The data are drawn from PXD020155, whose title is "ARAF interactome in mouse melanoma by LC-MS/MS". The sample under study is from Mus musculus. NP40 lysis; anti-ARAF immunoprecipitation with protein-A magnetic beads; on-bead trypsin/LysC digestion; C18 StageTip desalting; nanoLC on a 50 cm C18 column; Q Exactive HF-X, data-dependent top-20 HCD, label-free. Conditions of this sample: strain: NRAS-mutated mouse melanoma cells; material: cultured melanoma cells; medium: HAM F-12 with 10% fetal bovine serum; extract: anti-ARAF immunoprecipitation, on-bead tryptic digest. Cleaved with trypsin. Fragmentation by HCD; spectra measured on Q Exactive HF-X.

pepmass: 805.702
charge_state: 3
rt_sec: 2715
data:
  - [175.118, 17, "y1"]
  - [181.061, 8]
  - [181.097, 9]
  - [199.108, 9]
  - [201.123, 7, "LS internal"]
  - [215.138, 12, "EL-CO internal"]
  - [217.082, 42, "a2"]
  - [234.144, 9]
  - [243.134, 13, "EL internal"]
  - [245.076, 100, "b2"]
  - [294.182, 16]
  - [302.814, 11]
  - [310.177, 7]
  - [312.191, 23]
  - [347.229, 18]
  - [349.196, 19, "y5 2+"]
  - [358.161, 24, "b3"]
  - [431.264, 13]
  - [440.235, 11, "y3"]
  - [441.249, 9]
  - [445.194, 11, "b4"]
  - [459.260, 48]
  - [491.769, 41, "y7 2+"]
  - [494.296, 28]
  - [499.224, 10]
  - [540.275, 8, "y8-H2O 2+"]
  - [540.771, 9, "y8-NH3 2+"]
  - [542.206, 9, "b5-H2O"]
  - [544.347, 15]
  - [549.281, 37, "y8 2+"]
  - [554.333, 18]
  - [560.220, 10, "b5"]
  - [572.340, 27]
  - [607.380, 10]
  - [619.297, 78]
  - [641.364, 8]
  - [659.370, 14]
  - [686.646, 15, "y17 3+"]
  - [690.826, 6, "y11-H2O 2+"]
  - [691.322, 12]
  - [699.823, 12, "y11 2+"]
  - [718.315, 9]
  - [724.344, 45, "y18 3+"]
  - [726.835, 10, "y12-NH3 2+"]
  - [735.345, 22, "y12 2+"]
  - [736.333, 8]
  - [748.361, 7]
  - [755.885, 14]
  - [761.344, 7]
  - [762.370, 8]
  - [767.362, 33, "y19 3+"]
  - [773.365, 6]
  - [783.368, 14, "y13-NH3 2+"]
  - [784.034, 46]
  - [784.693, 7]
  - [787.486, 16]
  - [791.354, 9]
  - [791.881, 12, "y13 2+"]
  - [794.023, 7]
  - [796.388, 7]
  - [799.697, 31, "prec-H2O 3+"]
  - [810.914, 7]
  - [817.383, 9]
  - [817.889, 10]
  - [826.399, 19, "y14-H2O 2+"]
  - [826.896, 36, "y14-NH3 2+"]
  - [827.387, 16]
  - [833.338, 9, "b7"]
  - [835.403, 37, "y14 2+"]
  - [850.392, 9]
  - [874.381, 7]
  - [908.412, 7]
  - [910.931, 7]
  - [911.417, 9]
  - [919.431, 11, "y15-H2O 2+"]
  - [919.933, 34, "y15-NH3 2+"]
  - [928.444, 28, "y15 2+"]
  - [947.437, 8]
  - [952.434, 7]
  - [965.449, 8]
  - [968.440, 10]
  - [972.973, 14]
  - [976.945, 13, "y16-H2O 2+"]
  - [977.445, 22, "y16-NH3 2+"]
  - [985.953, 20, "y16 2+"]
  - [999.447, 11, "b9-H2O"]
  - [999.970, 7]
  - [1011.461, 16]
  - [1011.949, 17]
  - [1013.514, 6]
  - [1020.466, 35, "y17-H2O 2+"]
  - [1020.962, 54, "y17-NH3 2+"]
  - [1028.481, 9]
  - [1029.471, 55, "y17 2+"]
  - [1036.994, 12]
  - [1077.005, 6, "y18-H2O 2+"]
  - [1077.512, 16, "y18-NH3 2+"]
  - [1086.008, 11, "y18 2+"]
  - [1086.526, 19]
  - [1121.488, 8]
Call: DELSDWSLAGEDDRETRHQR
Posterior probability: 0.99
Alternatives: none in contention
Mods: none | Elemental formula: C98H151N33O39 | Calculated monoisotopic mass: 2414.0847 Da | Bonds covered: 14 of 19 | Source protein: RNA-binding protein FXR1 (Fxr1, Q61584) | Position in protein: 446-465 | Order not fixed by the main ion series: G10-D12, R14-E15, T16-R17, H18-Q19